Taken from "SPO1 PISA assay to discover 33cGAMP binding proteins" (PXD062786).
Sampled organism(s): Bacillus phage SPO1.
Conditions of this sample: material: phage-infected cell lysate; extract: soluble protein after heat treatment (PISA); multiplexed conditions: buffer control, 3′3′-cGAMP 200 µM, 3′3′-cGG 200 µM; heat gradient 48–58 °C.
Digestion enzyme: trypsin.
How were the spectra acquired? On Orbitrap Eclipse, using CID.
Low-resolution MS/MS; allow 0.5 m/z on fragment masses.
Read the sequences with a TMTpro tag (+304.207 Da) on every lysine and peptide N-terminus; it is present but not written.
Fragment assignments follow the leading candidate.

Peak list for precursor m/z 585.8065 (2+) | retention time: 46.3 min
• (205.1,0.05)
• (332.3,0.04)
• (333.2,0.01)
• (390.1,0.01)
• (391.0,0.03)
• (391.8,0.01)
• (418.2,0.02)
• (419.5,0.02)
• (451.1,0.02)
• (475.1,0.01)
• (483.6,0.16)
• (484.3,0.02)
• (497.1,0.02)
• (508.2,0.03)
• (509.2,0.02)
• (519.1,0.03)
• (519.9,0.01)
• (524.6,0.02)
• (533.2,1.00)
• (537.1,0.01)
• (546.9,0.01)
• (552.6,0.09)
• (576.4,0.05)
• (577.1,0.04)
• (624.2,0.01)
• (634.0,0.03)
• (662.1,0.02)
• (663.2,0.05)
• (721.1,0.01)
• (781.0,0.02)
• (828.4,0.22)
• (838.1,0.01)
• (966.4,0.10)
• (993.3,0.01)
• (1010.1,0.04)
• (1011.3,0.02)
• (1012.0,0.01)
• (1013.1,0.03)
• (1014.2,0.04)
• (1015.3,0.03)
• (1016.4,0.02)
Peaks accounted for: 205.1 = y2 | 781.0 = b4 | 966.4 = b6 | 519.1 = y5-H2O
Peptide: SQNFGQVS [90%]
Modifications: only the fixed ones | Monoisotopic mass: 1169.6001 Da | Bonds covered: 2 of 7 | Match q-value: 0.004 | Stretches of unproven order: S1-F4, G5-Q6, V7-S8